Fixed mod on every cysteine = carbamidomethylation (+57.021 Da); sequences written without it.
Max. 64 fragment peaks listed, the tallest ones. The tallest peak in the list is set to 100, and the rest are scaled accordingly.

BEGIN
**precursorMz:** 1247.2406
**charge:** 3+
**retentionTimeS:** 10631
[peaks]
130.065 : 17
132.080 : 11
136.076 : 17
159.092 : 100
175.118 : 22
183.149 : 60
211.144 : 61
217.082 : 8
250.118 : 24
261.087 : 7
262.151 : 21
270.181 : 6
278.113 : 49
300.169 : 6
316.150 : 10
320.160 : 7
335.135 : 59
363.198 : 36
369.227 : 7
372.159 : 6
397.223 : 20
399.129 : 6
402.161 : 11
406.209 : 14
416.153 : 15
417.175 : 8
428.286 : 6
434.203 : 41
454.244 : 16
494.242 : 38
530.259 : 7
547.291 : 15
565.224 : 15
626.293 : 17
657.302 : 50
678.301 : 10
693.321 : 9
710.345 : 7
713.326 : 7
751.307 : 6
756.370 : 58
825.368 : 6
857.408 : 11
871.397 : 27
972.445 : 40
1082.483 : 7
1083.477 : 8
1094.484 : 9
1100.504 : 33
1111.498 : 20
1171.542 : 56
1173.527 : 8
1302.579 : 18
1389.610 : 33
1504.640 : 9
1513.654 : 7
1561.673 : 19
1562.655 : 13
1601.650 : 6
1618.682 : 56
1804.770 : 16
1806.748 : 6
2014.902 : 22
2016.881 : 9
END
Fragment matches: y1 +R = 175.12, y2 +S = 262.15, y3 +T = 363.20, y4 +M = 494.24, y5 +Y = 657.30, y6 +V = 756.37, y7 +D = 871.40, y8 +T = 972.45, y9 +Q = 1100.50, y10 +A = 1171.54, y11 +M = 1302.58, y12 +S = 1389.61, y13 +D = 1504.64, y14 +G = 1561.67, y15 +G = 1618.68, y16 +W = 1804.77, y18 +PL = 2014.90, b2 +NY = 278.11, b3 +G = 335.14, b4 +V = 434.20, b5 +I = 547.29, b6 +Y = 710.35, b10 = 1111.50, b13 +WTD = 1513.65, y9-H2O = 1082.48, y9-NH3 = 1083.48, y15-NH3 = 1601.65, b2-NH3 = 261.09, b4-NH3 = 417.18, b5-NH3 = 530.26, b6-NH3 = 693.32, b10-NH3 = 1094.48, a2 = 250.12, a4 = 406.21, int(LP-CO) = 183.15, int(LP) = 211.14, int(DT) = 217.08, int(GVI) = 270.18, int(LW) = 300.17, int(TDV) = 316.15, int(YGV) = 320.16, int(PLW) = 397.22, int(DTNA) = 402.16, int(WGGD) = 416.15, int(PLWG) = 454.24, int(PLWGGD) = 626.29, imm(Y) = 136.08, imm(W) = 159.09
Rank 1: NYGVIYDTNAWTDVLPLWGGDSMAQTDVYMTSR
Est. probability: 99%
Next best: none
Modified residues: none
Elemental formula: C166H243N41O54S2
Explained intensity: 89%
Backbone bonds with an ion: 24 of 32
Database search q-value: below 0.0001
Residues the ladder does not order: N1-Y2, D7-A10, W11-D13, V14-L15, P16-L17

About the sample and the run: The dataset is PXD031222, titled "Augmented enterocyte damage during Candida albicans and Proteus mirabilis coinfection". The study's record names Candida albicans and Proteus mirabilis HI4320. The sample: strain: HI4320; medium: KBM cell culture medium; treatment: none (unconditioned medium); time: 5 h. The protease used was trypsin. The measurements were made on Q Exactive HF.